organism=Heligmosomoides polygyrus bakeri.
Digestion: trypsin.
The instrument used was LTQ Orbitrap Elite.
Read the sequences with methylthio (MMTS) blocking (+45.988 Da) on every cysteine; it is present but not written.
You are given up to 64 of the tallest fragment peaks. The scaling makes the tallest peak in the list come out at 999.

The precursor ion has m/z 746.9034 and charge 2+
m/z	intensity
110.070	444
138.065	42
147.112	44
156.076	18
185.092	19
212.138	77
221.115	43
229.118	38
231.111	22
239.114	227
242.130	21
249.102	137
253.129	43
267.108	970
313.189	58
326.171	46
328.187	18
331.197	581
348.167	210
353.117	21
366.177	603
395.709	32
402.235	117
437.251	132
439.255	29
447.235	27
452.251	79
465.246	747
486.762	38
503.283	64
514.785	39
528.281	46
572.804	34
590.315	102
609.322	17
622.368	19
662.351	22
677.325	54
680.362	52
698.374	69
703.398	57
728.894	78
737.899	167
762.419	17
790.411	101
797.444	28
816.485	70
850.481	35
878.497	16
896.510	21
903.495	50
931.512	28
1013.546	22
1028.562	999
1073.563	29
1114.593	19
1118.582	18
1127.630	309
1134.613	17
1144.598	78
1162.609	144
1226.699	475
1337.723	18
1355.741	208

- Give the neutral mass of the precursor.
  From (m/z − 1.00728) × 2 we get 1491.792 Da.

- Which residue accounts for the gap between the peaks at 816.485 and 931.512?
  The gap is 115.027, which matches aspartate (D), residue mass 115.027.

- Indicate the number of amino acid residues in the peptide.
  Peptide length = 14 residues.

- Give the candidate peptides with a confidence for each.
  HEVVPDILSTAPSK, near certain, 99%

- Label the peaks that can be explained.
  y(1) (147.11); y(3) (331.20); y(4) (402.24); y(5) (503.28); y(6) (590.32); y(7) (703.40); y(8) (816.49); y(9) (931.51); y(10) (1028.56); y(10)^2 (514.79); y(11) (1127.63); y(12) (1226.70); y(13) (1355.74); b(2) (267.11); b(3) (366.18); b(4) (465.25); b(6) (677.33); b(7) (790.41); b(7)^2 (395.71); b(8) (903.50); b(8)^2 (452.25); b(11) (1162.61); y(3)-18 (313.19); y(13)-18 (1337.72); b(3)-18 (348.17); b(4)-18 (447.24); b(9)-18^2 (486.76); b(10)-18 (1073.56); b(11)-18 (1144.60); b(11)-18^2 (572.80); a(2) (239.11); a(4) (437.25); a(7) (762.42); a(11) (1134.61); parent-18^2 (737.90); internal PS (185.09); internal EV (229.12); internal PDI (326.17); internal EVV (328.19); internal PDIL (439.26); immonium H (110.07)

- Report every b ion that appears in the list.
  b2, b3, b4, b6, b7, b8 and b11.